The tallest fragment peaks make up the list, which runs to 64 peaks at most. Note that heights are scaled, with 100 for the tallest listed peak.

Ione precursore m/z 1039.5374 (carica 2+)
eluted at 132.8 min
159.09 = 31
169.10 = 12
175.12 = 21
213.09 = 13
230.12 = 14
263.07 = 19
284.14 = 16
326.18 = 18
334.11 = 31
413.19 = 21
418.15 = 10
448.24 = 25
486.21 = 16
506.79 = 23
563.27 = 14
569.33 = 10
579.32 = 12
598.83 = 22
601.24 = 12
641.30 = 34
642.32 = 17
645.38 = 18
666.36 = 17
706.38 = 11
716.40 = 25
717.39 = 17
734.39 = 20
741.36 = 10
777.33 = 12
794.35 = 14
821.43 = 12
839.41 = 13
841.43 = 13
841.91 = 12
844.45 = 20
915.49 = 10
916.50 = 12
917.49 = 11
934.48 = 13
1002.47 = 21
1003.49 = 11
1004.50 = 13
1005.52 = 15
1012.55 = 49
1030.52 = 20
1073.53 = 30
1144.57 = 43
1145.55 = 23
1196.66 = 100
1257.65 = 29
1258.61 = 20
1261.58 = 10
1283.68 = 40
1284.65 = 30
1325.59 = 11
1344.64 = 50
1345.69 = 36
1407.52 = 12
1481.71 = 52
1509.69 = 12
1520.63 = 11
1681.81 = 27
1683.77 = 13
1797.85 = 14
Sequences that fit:
1. APLDSIHSLAAYYIDC(cam)IR 0.99
Mods: carbamidomethylation on C16; Calculated mass: 2077.0303 Da; Backbone bonds with an ion: 11 of 17; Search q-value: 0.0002; Observed mass: 2077.060 Da; Specificity: one end was not made by the enzyme; Order not fixed by the main ion series: A1-P2, L3-D4, S5-I6, Y13-I14, C16-R18
Identified fragments:
b2+	169.10
y3+	448.24
y4+	563.27
b6-H2O+	579.32
b7+	734.39
y12++	741.36
b8+	821.43
y6+	839.41
y14++	841.43
b9-H2O+	916.50
b9+	934.48
y7+	1002.47
b10+	1005.52
precursor-H2O++	1030.52
y8+	1073.53
y9+	1144.57
y10+	1257.65
y11+	1344.64
y12+	1481.71
y14+	1681.81

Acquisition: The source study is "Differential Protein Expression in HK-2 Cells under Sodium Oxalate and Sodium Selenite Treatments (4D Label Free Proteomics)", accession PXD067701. Derived from Homo sapiens. Recorded for this sample: strain: HK-2; material: cells; treatment: sodium oxalate. Digestion was done with trypsin. The fragmentation method was HCD, and the measurements were made on Q Exactive.